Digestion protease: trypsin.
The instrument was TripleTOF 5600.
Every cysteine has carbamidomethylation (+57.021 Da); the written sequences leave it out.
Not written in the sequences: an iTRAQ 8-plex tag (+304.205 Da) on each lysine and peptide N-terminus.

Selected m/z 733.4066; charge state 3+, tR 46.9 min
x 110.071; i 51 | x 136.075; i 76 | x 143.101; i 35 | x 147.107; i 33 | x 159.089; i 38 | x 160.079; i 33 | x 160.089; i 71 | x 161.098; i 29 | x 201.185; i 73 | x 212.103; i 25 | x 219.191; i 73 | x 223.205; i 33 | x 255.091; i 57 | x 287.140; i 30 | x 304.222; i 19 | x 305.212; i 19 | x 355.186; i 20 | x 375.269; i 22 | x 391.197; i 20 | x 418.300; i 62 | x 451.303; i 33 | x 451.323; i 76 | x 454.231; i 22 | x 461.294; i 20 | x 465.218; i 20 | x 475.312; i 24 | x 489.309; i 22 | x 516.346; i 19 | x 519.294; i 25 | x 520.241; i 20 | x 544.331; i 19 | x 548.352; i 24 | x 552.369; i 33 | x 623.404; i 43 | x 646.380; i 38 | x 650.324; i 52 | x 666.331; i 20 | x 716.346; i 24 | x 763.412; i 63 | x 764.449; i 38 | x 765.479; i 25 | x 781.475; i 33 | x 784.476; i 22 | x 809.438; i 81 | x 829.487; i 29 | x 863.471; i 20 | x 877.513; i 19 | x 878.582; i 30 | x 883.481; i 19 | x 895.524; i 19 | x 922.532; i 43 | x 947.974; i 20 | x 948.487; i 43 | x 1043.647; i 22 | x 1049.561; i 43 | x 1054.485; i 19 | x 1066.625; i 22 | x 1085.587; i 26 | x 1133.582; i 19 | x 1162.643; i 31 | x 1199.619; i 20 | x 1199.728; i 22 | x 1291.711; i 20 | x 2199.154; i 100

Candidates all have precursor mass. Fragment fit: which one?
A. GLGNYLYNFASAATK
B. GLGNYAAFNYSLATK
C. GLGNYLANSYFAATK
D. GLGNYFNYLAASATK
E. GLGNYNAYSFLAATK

Answer: A
The number of matched b and y ions is 10 for A, 6 for B, 7 for C, 7 for D and 6 for E.

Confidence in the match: near certain, 99%
Assigned peaks:
- 136.075: immonium Y
- 305.212: tag ion
- 391.197: internal NYL
- 451.323: y1
- 475.312: b2
- 552.369: y2
- 623.404: y3
- 646.380: b4
- 764.449: y5-NH3
- 781.475: y5
- 809.438: b5
- 922.532: b6
- 1085.587: b7
- 1199.619: b8